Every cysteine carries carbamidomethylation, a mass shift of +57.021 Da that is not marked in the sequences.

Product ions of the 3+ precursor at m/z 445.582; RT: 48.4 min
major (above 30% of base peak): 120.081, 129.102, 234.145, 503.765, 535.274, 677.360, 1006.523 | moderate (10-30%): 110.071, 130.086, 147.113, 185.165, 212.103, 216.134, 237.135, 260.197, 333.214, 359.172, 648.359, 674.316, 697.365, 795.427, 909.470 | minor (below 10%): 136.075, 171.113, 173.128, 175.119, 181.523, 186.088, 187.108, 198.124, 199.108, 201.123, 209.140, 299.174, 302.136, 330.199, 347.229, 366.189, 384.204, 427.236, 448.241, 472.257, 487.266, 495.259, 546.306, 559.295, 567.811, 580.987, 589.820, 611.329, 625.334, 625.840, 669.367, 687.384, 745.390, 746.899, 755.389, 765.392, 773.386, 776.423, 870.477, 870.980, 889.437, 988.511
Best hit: ISKPNFLSDVSK (0.99)
Modified residues: none | Calculated monoisotopic mass: 1333.7242 Da | Share of listed intensity explained: 71% | Bonds covered: 11 of 11 | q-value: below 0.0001 | Protein's organism: Pisum sativum | Measured neutral mass: 1333.724 Da
Peak labels: {"120.08": "immonium F", "129.10": "y1-H2O", "130.09": "y1-NH3", "147.11": "y1", "173.13": "a2", "187.11": "internal VS", "201.12": "b2", "212.10": "internal PN", "216.13": "y2-H2O", "234.15": "y2", "302.14": "internal SDV", "333.21": "y3", "359.17": "internal PNF", "448.24": "y4", "472.26": "internal PNFL", "487.27": "internal KPNF", "503.77": "y9++", "535.27": "y5", "559.30": "y10-NH3++", "567.81": "y10++", "611.33": "y11++", "648.36": "y6", "669.37": "b6-H2O", "674.32": "internal PNFLSD", "687.38": "b6", "795.43": "y7", "870.48": "b8-NH3", "909.47": "y8", "988.51": "y9-H2O", "1006.52": "y9"}

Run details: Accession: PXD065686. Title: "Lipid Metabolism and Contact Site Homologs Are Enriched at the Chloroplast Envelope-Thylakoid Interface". The analysed material came from Lathyrus oleraceus. Pea chloroplasts were lysed, and membranes were separated on discontinuous then continuous sucrose gradients. Fractions were TCA-precipitated, gel-loaded and digested in-gel with trypsin. Peptides were run by nano-LC-MS/MS on a CSH C18 column with an Orbitrap Eclipse and searched with Mascot. Experimental condition: material: chloroplast membrane fraction; extract: sucrose gradient membrane fraction, in-gel tryptic digest. Enzyme used for proteolysis: trypsin. Data acquired on Orbitrap Eclipse.